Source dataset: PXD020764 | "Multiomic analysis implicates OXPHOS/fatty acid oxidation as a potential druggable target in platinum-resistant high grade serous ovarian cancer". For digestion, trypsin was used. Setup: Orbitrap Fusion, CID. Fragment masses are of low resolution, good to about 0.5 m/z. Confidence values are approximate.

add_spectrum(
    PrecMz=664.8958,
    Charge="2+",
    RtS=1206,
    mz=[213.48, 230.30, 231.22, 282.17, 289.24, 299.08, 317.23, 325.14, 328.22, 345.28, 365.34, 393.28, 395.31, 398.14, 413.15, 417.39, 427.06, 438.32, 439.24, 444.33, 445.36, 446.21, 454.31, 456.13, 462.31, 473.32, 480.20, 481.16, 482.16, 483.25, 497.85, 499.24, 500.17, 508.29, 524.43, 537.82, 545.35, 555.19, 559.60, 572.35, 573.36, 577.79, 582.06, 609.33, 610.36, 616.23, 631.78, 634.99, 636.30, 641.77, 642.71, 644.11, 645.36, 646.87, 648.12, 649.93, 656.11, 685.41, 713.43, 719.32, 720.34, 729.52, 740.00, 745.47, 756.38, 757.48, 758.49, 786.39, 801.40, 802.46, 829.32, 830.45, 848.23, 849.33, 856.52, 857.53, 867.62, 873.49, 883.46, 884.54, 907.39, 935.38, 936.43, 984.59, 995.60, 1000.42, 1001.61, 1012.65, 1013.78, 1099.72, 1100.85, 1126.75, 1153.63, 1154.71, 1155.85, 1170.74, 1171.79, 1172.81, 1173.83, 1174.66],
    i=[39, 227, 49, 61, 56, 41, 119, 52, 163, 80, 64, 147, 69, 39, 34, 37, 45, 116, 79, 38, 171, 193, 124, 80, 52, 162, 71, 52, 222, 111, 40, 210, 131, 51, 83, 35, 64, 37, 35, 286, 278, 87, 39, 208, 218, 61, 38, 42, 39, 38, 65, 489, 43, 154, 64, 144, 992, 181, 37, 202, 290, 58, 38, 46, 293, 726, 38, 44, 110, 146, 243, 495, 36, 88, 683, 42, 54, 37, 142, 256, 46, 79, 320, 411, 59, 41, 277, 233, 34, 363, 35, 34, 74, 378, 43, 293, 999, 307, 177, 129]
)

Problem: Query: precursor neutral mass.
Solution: By the relation M = (m/z − 1.00728) × 2, M is 1327.777 Da.

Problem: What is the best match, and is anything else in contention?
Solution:
* [TMT6plex]-SQQALVQK[Acetyl]R (secure, 99%)

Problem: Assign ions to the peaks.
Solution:
mz,ion
345.28,y2
473.32,y3
572.35,y4
685.41,y5
756.38,y6
884.54,y7
1012.65,y8
317.23,b1
445.36,b2
573.36,b3
757.48,b5
856.52,b6
984.59,b7
1154.71,b8
328.22,y2-NH3
995.60,y8-NH3
289.24,a1
545.35,a3
656.11,p-H2O 2+
758.49,b5 M+1
857.53,b6 M+1
1013.78,y8 M+1
1155.85,b8 M+1

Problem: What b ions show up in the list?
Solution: b1, b2, b3, b5, b6, b7 and b8.